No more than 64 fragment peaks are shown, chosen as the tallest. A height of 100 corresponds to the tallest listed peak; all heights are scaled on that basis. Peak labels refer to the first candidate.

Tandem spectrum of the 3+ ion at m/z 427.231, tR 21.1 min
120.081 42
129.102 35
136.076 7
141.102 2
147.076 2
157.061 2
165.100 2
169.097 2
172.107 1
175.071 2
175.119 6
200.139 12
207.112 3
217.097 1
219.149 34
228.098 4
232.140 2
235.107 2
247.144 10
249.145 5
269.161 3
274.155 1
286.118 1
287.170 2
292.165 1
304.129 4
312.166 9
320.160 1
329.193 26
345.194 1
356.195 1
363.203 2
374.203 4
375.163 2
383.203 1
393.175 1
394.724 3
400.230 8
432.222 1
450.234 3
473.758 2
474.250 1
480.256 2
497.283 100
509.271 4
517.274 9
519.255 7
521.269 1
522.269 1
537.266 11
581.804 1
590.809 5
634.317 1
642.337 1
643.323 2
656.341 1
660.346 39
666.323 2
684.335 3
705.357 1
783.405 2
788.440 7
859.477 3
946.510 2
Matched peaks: 175.119 -> y1 +R, 232.140 -> y2 +G, 329.193 -> y3 +P, 165.100 -> y3^2, 400.230 -> y4 +A, 497.283 -> y5 +P, 249.145 -> y5^2, 660.346 -> y6 +Y, 788.440 -> y7 +K, 394.724 -> y7^2, 859.477 -> y8 +A, 946.510 -> y9 +S, 473.758 -> y9^2, 517.274 -> y10^2 +S, 590.809 -> y11^2 +F, 247.144 -> b2 +VF, 783.405 -> b7, 312.166 -> y3-NH3, 383.203 -> y4-NH3, 480.256 -> y5-NH3, 643.323 -> y6-NH3, 581.804 -> y11-H2O^2, 432.222 -> b8-NH3^2, 219.149 -> a2, 141.102 -> internal PA-CO, 147.076 -> internal SS-CO, 157.061 -> internal SS-H2O, 169.097 -> internal PA, 175.071 -> internal SS, 200.139 -> internal AK, 207.112 -> internal FS-CO, 217.097 -> internal FS-H2O, 235.107 -> internal FS, 269.161 -> internal SAK-H2O, 287.170 -> internal SAK, 292.165 -> internal KY, 363.203 -> internal AKY, 374.203 -> internal SSAK, 393.175 -> internal FSSA, 450.234 -> internal SAKY, 120.081 -> immonium F, 136.076 -> immonium Y
Peptide: VFSSAKYPAPGR
How sure: very strong
Chemical formula: C59H90N16O16; Cleavages seen: 11 of 11; Measured neutral mass: 1278.671 Da

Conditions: Sample conditions: run type: standard. The spectra were recorded with HCD fragmentation. The sample consists of synthetic peptides.